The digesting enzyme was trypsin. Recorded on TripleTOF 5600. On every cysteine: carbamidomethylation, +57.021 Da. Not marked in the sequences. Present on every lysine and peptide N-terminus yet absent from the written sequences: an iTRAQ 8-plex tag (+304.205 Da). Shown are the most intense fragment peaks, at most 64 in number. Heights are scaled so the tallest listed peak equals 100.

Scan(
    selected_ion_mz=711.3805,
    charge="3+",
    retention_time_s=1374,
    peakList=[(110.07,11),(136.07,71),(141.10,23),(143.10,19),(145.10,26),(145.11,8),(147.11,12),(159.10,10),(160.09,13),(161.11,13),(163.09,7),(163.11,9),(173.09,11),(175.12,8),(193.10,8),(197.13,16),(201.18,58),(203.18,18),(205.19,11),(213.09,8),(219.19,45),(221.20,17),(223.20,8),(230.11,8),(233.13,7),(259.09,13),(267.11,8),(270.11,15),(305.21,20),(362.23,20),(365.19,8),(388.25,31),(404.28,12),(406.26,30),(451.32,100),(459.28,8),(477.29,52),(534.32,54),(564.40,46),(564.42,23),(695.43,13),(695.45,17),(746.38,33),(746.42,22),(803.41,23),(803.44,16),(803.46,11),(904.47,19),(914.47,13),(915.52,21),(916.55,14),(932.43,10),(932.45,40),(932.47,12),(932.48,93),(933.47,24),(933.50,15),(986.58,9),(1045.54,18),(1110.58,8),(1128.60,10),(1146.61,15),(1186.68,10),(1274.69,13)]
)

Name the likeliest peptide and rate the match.
TAGPDGEITAGYMLK (confident)

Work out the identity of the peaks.
451.32: y(1); 564.40: y(2); 695.45: y(3); 915.52: y(5); 986.58: y(6); 406.26: b(1); 477.29: b(2); 534.32: b(3); 746.38: b(5); 803.41: b(6); 932.47: b(7); 1045.54: b(8); 1146.61: b(9); 914.47: b(7)-H2O; 1128.60: b(9)-H2O; 230.11: internal-TAG; 270.11: internal-GPD; 136.07: imm(Y); 305.21: tag ion

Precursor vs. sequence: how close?
Calculated m/z: 711.3888; error: -11.6 ppm.

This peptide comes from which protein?
dynamin GTPase (Ahy_B01g056286, A0A445AYL0), residues 565 to 579; it is shared, with other genes numbering 1.

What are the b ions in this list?
b1, b2, b3, b5, b6, b7, b8 and b9.